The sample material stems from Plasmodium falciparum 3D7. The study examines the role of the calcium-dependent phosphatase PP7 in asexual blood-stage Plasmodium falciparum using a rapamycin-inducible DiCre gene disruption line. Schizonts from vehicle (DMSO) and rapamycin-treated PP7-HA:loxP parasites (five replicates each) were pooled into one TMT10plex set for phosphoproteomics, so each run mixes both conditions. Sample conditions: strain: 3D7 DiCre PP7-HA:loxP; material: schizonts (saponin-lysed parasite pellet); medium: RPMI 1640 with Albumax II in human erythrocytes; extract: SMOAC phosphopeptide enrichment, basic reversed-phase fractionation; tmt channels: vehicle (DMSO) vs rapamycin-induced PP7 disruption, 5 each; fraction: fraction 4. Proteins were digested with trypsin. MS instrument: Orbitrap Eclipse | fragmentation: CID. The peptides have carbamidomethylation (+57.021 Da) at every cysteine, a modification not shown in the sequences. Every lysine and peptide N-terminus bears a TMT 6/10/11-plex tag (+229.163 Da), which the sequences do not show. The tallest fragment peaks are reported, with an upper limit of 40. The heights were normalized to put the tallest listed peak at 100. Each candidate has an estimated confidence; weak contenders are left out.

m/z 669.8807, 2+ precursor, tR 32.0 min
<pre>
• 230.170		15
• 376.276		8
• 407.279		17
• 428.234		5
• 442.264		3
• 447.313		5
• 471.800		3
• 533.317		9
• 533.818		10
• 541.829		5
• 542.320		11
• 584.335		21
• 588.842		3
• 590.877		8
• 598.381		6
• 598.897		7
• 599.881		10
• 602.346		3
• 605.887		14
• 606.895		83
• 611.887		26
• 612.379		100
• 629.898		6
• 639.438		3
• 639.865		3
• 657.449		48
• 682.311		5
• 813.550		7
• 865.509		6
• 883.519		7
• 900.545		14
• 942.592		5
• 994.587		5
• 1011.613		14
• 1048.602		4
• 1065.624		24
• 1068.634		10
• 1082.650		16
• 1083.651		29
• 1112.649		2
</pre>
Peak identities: intact tag at 230.17 | y1 at 376.28 | y5^2 at 407.28 | b2-H3PO4 at 428.23 | y2 at 447.31 | y6^2 at 471.80 | b3-H3PO4 at 584.34 | y4-H2O at 639.44 | y4 at 657.45 | b3 at 682.31 | y5 at 813.55 | b6-H3PO4 at 865.51 | y6 at 942.59
Best candidate: S[Phospho]ERPIAK
ID confidence: high, 99%
Close rivals: n/a
Monoisotopic mass: 1337.7474 Da
Cleavages seen: 5 of 6
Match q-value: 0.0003
Taxon: Plasmodium falciparum
Order not shown by the fragments: P4-I5